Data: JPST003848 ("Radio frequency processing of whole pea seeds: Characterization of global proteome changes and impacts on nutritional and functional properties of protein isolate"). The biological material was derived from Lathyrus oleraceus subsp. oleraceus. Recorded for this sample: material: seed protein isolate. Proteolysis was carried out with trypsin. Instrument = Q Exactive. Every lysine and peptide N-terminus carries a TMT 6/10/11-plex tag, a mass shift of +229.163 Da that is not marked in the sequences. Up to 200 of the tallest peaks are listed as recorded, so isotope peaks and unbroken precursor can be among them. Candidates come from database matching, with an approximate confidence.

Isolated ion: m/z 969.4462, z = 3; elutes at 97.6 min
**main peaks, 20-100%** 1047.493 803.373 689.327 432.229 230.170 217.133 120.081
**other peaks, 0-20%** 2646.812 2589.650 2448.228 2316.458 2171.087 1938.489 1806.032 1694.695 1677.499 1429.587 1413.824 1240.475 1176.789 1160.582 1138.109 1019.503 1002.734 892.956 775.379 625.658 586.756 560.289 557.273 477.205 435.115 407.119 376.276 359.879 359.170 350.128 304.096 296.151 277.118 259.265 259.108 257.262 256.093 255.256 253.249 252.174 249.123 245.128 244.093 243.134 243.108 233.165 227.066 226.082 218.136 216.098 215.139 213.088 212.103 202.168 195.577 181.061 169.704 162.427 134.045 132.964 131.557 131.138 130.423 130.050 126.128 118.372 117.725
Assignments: 432.229 -> b2 | 560.289 -> b3 | 689.327 -> b4 | 803.373 -> b5 | 1047.493 -> b7 | 1160.582 -> b8 | 244.093 -> y2-H2O | 775.379 -> a5 | 1019.503 -> a7 | 359.170 -> internal NPF | 120.081 -> imm F | 230.170 -> cleaved tag | 126.128 -> reporter ion | 131.138 -> reporter ion
Best hit: SDQENPFIFESNQFQTLFENEN (very likely, 85%)
PTMs: only the fixed ones | Elemental formula: C126[13C]4H185N30[15N]O45 | Precursor mass error: -2.7 ppm | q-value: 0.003 | From protein: Cupin type-1 domain-containing protein (KIW84_056028, A0A9D4X1R0) | Species: Pisum sativum | Observed mass: 2905.317 Da | Specificity: one end was not made by the enzyme